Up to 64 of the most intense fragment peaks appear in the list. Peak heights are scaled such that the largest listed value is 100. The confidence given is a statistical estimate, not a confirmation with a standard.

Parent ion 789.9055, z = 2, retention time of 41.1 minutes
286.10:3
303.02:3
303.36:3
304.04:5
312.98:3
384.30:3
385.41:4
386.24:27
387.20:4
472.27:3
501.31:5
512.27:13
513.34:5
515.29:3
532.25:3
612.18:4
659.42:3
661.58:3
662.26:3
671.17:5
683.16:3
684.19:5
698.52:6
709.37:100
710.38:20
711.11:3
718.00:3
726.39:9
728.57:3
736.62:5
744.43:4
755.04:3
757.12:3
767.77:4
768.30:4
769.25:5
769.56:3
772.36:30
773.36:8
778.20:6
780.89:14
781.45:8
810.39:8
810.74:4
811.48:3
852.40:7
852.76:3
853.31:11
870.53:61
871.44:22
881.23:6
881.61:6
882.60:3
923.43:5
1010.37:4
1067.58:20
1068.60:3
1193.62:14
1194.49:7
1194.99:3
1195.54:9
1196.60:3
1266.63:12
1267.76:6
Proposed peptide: AQLAQGEATPPEPAAK
Estimated confidence: 99%
Formula: C68H111N19O24 | Mass error: -5.4 ppm | Matched intensity: 66% | Bond coverage: 8 of 15 | Protein match: Very-long-chain (3R)-3-hydroxyacyl-CoA dehydratase (AB1Y20_012072, A0AB34INQ1) | Position in protein: 122-137 | Observed mass: 1577.796 Da | Stretches of unproven order: A1-L3, G6-E7, P13-K16
Ion assignments: 384.30 [b4]; 386.24 [y4]; 387.20 [y4 isotope]; 512.27 [b5]; 513.34 [b5 isotope]; 515.29 [y5]; 709.37 [y7]; 710.38 [y7 isotope]; 780.89 [prec-H2O 2+]; 810.39 [y8]; 852.40 [b9-H2O]; 853.31 [b9-NH3]; 870.53 [b9]; 871.44 [b9 isotope]; 881.61 [y9]; 882.60 [y9 isotope]; 1067.58 [y11]; 1068.60 [y11 isotope]; 1193.62 [b12]; 1194.49 [b12 isotope]; 1195.54 [y12]; 1196.60 [y12 isotope]; 1266.63 [y13]; 1267.76 [y13 isotope]

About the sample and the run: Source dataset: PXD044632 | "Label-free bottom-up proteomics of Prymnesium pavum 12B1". In terms of species, the sample is from Prymnesium parvum. Sample details: strain: 12B1; material: lyophilized cell pellet; extract: tryptic peptides (urea/SDS lysate). The protease used was trypsin. Instrument = Orbitrap Fusion; fragmentation = CID. The fragment scans are low resolution (about ±0.5 m/z).